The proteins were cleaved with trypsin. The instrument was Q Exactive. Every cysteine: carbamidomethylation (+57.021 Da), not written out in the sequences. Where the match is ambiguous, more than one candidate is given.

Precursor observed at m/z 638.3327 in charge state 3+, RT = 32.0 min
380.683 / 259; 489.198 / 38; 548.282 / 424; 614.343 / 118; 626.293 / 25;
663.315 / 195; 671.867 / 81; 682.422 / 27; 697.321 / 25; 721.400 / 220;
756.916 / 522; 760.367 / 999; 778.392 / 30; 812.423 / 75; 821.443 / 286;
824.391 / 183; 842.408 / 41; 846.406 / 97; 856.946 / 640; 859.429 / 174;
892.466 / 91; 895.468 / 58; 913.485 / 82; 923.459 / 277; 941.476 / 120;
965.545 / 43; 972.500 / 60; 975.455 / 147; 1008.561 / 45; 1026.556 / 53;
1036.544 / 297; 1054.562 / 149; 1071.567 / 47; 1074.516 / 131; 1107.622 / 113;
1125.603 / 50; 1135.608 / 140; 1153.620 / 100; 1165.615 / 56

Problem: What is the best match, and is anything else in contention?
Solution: EAAEAVDRVIVPDFEPR (99%)

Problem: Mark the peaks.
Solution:
- y6++, 380.683
- int. PDFE, 489.198
- y4+, 548.282
- y10++, 614.343
- y5+, 663.315
- y11++, 671.867
- y12++, 721.400
- y13++, 756.916
- y6+, 760.367
- y14-H2O++, 812.423
- y14++, 821.443
- b8-H2O+, 824.391
- b8+, 842.408
- y15++, 856.946
- y7+, 859.429
- y16++, 892.466
- b9-H2O+, 923.459
- b9+, 941.476
- y8+, 972.500
- a10+, 1026.556
- b10-H2O+, 1036.544
- b10+, 1054.562
- y9+, 1071.567
- b11-H2O+, 1135.608
- b11+, 1153.620